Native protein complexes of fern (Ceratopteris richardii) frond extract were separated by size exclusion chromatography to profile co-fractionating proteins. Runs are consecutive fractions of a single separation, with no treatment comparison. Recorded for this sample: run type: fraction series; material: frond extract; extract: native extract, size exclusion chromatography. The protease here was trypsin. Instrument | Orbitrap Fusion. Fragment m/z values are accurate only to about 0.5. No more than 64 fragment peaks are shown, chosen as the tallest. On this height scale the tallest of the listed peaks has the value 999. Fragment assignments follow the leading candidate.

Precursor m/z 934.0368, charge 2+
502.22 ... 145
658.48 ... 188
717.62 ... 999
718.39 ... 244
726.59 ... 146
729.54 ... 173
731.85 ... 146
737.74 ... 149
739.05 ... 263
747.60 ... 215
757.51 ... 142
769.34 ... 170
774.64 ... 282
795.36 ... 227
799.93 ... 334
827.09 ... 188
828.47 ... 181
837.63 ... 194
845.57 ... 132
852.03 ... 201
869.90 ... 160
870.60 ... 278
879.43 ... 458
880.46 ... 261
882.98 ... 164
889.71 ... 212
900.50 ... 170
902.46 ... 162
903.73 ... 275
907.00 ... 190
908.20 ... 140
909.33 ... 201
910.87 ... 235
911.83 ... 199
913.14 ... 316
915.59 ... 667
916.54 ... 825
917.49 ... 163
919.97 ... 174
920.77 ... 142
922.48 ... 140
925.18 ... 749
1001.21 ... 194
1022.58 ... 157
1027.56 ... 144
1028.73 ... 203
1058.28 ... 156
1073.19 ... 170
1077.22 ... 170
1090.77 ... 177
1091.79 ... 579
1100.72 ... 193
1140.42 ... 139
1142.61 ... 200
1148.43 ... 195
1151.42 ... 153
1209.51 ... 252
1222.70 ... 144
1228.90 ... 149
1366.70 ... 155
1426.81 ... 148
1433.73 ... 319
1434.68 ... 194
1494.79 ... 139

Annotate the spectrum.
502.22  y4
658.48  y6
757.51  y7
828.47  y8
915.59  y9
925.18  precursor-H2O^2+
1022.58  b10-NH3
1028.73  y10
1142.61  y11
1209.51  b12
1426.81  y14
1494.79  b15

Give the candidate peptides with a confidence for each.
KPNTNGLNLSAVGVELLK
Probability: 99%
Alternative assignments: none

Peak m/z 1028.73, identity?
m/z 1028.73 corresponds to y10, i.e. the last 10 residues (LSAVGVELLK), charge 1+.

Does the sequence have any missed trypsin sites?
None present.